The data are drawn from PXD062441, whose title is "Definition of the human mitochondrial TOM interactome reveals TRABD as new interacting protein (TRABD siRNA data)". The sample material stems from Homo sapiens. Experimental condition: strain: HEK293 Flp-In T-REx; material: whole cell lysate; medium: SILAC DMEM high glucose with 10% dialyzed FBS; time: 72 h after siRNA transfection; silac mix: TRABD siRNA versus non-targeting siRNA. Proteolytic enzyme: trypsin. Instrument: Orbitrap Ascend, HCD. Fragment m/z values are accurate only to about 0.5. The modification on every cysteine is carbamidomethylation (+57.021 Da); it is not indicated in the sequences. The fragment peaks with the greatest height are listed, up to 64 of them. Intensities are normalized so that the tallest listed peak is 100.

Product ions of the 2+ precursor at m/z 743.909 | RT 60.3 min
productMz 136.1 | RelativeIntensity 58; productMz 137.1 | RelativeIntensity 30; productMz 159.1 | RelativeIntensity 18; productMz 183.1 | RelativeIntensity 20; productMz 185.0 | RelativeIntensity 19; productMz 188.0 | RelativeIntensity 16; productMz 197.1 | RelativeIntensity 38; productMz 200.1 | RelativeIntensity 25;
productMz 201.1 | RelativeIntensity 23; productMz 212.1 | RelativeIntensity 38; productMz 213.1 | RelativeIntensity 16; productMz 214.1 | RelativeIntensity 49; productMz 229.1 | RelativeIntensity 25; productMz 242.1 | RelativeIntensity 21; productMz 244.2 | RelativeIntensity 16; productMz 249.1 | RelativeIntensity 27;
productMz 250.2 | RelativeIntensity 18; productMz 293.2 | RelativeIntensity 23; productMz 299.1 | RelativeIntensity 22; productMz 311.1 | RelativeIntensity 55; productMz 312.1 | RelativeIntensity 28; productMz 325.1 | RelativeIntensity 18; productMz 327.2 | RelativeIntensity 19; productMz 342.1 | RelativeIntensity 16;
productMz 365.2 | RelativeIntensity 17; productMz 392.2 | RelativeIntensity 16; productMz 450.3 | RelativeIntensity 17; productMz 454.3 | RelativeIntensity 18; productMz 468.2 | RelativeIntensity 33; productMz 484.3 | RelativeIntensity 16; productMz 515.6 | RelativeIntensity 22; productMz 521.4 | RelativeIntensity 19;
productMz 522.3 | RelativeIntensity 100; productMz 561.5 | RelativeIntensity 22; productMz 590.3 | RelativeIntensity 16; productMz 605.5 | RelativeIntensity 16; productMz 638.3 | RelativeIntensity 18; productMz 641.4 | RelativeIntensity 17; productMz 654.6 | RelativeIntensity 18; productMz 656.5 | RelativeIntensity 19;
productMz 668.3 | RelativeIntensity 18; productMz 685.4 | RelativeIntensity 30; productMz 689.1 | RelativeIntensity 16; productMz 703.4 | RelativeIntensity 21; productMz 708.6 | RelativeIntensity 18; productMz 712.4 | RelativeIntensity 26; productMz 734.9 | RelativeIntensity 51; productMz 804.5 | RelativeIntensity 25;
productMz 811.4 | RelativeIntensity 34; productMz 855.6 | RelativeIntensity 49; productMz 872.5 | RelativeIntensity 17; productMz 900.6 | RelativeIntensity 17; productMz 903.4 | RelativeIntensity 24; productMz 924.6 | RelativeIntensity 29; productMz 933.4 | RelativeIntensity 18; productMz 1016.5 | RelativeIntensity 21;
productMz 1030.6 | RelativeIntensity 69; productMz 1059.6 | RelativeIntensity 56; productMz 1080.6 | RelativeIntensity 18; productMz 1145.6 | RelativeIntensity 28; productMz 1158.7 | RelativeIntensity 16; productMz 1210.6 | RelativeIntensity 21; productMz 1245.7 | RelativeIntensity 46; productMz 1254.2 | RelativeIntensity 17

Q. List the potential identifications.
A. QISVGFIGYPNVGK[Label:13C(6)15N(2)] (prob. 99%)

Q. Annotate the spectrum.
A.
* 212.1 = y2
* 311.1 = y3
* 522.3 = y5
* 685.4 = y6
* 855.6 = y8
* 1059.6 = y10
* 1158.7 = y11
* 1245.7 = y12
* 242.1 = b2
* 293.2 = y3-H2O
* 668.3 = y6-NH3
* 468.2 = b5-NH3
* 214.1 = a2
* 734.9 = p-H2O(2+)
* 136.1 = immonium Y

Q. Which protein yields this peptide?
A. Nucleolar GTP-binding protein 2 (GNL2, Q13823), residues 310 to 323.